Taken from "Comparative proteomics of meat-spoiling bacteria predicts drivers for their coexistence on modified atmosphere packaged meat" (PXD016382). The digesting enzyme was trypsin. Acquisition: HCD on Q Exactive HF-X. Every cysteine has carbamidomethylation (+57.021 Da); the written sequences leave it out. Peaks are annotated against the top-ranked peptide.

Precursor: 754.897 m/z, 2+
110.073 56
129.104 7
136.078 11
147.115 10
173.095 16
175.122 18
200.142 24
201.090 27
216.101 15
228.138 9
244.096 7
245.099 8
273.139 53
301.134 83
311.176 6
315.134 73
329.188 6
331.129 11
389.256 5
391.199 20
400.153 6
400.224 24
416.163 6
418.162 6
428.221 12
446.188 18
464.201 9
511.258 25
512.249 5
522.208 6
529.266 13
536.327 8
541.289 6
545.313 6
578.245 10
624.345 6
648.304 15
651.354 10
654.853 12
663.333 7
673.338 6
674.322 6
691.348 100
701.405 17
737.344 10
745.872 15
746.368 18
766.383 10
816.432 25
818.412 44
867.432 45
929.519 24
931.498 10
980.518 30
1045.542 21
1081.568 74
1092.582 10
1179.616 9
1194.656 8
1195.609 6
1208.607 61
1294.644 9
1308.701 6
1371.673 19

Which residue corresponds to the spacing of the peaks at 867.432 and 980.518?
The residue mass of leucine or isoleucine (L/I) is 113.084, which matches the gap of 113.086.

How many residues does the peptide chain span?
Length: 13 residues.

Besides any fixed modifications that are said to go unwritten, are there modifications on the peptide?
Nope.

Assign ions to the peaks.
147.12 = y1 +K; 389.26 = y3 +NK; 536.33 = y4 +F; 651.35 = y5 +D; 766.38 = y6 +D; 867.43 = y7 +T; 980.52 = y8 +I; 1081.57 = y9 +T; 541.29 = y9++; 1194.66 = y10 +I; 1308.70 = y11 +N; 654.85 = y11++; 201.09 = b2 +AE; 315.13 = b3 +N; 428.22 = b4 +I; 529.27 = b5 +T; 129.10 = y1-H2O; 511.26 = b5-H2O; 624.35 = b6-H2O; 173.10 = a2; 400.22 = a4; 311.18 = int(NIT-H2O); 329.19 = int(NIT)

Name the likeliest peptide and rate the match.
AENITITDDFNKK
Match confidence: 99%
Likely also present: HYYNIGIAADTDR (2+, m/z 754.87): 175.12 = y1; 301.13 = b2; 391.20 = y3; 464.20 = b3; 578.25 = b4; 648.30 = y6; 818.41 = y8; 931.50 = y9; 1045.54 = y10; 1208.61 = y11; 1371.67 = y12